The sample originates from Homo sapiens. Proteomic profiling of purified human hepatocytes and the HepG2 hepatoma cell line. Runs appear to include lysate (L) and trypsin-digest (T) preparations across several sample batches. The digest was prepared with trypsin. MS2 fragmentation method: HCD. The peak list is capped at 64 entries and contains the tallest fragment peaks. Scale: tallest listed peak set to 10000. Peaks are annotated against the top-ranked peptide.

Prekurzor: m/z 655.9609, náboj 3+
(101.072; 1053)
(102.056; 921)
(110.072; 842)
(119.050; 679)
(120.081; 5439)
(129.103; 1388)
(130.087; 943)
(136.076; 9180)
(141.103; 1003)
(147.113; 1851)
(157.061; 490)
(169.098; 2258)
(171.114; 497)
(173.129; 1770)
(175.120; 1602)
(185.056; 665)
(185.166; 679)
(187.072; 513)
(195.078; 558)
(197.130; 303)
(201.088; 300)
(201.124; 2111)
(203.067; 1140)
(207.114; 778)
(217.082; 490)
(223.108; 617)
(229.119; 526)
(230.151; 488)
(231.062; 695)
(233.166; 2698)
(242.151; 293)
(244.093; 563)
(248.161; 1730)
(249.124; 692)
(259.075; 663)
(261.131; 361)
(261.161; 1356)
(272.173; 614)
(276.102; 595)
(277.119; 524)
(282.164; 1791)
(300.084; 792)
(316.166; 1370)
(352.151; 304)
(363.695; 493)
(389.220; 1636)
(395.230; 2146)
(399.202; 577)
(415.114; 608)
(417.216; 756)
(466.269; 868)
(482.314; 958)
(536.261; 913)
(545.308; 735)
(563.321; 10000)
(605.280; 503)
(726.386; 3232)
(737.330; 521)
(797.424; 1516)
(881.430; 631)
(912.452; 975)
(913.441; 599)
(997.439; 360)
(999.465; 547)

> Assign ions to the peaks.
147.113	y1 +K
248.161	y2 +T
395.230	y3 +F
466.269	y4 +A
563.321	y5 +P
282.164	y5^2
726.386	y6 +Y
363.695	y6^2
797.424	y7 +A
912.452	y8 +D
261.161	b2 +FL
389.220	b3 +Q
536.261	b4 +M(ox)
737.330	b6 +SN
129.103	y1-H2O
130.087	y1-NH3
230.151	y2-H2O
545.308	y5-H2O
605.280	b5-H2O
233.166	a2
141.103	int. PA-CO
169.098	int. PA
185.056	int. DS-H2O
187.072	int. DA
203.067	int. DS
231.062	int. DD
242.151	int. LQ
249.124	int. FT
276.102	int. QM(ox)
316.166	int. PAF
417.216	int. PAFT
101.072	imm. Q
120.081	imm. F
136.076	imm. Y

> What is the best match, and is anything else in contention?
FLQM(ox)SNDDSDAYPAFTK, 99%

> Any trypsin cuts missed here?
Zero missed sites.